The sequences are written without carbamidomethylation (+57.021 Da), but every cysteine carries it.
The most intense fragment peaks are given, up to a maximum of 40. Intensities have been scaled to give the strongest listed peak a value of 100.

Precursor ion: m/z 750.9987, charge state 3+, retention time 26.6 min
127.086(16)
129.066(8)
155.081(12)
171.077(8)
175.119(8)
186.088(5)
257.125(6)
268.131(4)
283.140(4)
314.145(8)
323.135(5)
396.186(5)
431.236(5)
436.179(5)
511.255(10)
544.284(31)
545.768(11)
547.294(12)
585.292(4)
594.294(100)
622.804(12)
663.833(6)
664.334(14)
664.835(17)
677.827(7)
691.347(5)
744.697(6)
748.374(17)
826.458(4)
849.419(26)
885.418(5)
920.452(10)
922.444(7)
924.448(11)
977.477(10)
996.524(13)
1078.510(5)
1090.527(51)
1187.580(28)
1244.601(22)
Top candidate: GEP[Oxidation]GDDGP[Oxidation]SGAEGPP[Oxidation]GPQGLAGQR
Posterior probability: 25%
Measured neutral mass: 2249.974 Da
Peak annotations:
- y1, 175.119
- y4, 431.236
- y8, 826.458
- y10, 996.524
- y11(2+), 547.294

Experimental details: Biological source: Homo sapiens. Recorded for this sample: material: intervertebral disc; clinical group: degenerative disc disease. For digestion, trypsin was used. MS instrument: Q Exactive HF | fragmentation: HCD.